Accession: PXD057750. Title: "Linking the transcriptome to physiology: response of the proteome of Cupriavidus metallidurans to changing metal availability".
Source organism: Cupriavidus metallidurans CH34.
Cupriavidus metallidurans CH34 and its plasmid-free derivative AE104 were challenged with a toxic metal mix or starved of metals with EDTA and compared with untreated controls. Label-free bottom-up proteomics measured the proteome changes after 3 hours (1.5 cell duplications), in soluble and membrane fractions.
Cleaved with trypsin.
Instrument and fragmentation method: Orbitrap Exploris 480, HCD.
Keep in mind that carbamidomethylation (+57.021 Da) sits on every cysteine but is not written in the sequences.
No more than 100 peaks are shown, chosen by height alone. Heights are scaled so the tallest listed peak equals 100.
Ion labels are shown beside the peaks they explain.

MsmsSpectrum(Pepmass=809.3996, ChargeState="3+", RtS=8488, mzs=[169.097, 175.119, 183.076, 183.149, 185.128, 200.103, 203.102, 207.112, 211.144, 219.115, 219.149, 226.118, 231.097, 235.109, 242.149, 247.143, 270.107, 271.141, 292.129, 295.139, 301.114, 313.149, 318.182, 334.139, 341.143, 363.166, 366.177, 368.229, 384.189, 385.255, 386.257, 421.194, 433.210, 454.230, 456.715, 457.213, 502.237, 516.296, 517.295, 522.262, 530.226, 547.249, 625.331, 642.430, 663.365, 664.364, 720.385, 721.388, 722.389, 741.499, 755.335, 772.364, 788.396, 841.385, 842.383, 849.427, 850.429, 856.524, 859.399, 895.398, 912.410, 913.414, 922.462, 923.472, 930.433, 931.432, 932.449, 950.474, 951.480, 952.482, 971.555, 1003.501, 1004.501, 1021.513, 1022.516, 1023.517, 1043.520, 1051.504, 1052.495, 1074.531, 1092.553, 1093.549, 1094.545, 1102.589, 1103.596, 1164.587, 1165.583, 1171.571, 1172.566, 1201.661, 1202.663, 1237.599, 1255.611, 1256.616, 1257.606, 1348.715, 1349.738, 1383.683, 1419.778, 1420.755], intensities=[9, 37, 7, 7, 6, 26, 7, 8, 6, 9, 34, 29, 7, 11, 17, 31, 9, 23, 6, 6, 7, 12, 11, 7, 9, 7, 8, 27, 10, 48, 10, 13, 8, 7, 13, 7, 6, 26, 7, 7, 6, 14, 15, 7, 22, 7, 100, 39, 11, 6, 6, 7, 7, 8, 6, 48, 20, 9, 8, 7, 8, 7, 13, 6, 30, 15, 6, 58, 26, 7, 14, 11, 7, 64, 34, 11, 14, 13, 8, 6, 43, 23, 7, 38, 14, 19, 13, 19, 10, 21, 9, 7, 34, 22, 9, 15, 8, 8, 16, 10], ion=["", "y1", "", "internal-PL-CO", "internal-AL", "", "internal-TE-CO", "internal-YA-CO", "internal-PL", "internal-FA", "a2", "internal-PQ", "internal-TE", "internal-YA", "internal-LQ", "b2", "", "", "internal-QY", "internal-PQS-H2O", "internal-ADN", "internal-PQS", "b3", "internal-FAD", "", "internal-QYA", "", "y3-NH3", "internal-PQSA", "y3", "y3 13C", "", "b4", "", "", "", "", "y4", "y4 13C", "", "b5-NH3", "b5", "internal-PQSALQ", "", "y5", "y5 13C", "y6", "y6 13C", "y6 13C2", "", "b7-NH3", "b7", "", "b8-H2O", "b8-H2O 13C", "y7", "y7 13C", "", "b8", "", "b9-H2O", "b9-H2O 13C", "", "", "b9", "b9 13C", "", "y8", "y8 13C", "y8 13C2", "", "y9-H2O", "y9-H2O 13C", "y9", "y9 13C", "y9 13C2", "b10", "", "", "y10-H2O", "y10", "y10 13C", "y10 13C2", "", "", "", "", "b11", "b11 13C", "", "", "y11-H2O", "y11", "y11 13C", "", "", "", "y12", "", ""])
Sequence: VFADNPQSALQYAATEGFMPLR 99%
Modified residues: none
Chemical formula: C109H164N28O33S
Mass error: +1.4 ppm
Backbone bonds with an ion: 18 of 21
Protein's organism: Cupriavidus metallidurans
Likely interfering peptide: AQAFVMDDVLLAGLR (2+), giving 200.103 -> b2, 271.141 -> b3, 642.430 -> y6, 741.499 -> y7, 856.524 -> y8, 971.555 -> y9, 1102.589 -> y10, 1201.661 -> y11